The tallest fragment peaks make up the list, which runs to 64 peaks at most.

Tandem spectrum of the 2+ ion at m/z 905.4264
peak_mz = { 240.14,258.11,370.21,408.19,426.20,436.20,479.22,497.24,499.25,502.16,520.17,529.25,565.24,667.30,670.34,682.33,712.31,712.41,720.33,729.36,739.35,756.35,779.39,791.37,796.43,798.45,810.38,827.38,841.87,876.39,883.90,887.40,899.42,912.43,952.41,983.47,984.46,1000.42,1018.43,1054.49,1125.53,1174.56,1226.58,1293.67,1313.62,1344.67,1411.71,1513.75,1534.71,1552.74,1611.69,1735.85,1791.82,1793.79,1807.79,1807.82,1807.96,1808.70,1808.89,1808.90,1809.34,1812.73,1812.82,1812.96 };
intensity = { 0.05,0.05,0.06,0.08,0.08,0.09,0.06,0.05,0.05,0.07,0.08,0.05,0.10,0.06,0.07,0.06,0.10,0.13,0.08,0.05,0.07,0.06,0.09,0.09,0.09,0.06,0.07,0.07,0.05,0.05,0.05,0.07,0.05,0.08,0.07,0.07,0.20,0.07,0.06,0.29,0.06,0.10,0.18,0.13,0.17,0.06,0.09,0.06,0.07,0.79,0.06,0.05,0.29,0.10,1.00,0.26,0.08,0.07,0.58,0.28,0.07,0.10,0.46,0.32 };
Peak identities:
y15: 1552.74
y9: 1054.49
y11: 1226.58
y12: 1313.62
y5: 712.31
y4: 565.24
y3: 436.20
y7: 912.43
b4-H2O: 408.19
b4: 426.20
b9: 827.38
y8: 983.47
y15-H2O: 1534.71
y10: 1125.53
b8: 756.35
b7-H2O: 667.30
b5-H2O: 479.22
int PAASTA: 499.25
b2: 258.11
b5: 497.24
Candidate sequences: {"EQPAASTAAASLFEC(pam)SR": "99%"}
Modifications: propionamide on C15
Elemental formula: C75H120N22O28S
Theoretical neutral mass: 1808.8363 Da
Precursor error: +1.1 ppm
Explained intensity: 30%
Backbone bonds with an ion: 11 of 16
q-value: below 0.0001
Source protein: Spectrin beta chain, non-erythrocytic 4 (SPTBN4, Q9H254)
Observed mass: 1808.838 Da

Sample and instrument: Taxon: Homo sapiens. Recorded for this sample: material: cerebral cortex; clinical group: chronic traumatic encephalopathy; extract: sarkosyl-insoluble fraction. For digestion, trypsin was used. Tandem mass spectra were obtained on timsTOF Pro.